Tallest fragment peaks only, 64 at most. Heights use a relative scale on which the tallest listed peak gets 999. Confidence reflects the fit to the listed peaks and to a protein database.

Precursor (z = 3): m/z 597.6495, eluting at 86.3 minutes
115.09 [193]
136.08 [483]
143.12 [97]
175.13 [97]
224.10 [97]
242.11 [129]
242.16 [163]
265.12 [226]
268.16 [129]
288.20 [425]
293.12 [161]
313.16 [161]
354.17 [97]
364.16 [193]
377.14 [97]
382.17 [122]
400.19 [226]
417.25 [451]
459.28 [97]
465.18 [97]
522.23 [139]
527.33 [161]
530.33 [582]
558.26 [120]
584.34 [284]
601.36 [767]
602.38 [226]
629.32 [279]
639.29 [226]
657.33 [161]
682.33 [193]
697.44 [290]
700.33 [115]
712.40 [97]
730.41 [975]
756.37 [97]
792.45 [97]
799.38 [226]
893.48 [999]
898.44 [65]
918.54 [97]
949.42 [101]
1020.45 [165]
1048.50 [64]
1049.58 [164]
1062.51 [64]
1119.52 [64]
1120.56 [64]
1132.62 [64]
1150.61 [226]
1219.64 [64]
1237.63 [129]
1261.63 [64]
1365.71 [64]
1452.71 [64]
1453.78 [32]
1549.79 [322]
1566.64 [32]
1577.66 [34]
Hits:
1. AAVPSGASTGVYEALELR (prob. 99%)
Matched intensity: 56%
Backbone bonds with an ion: 13 of 17
Measured neutral mass: 1789.927 Da
Peaks accounted for:
- 136.08: Imm-Y
- 242.11: internal-PSG
- 288.20: y2
- 417.25: y3
- 530.33: y4
- 584.34: y5-17
- 601.36: y5
- 712.40: y6-18
- 730.41: y6
- 799.38: b10
- 893.48: y7
- 1049.58: y9
- 1150.61: y10
- 1219.64: y11-18
- 1237.63: y11
- 1261.63: b14
- 1365.71: y13
- 1452.71: y14
- 1549.79: y15

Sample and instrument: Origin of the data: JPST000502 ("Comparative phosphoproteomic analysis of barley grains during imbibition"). Protease used: trypsin. The data come from TripleTOF 5600.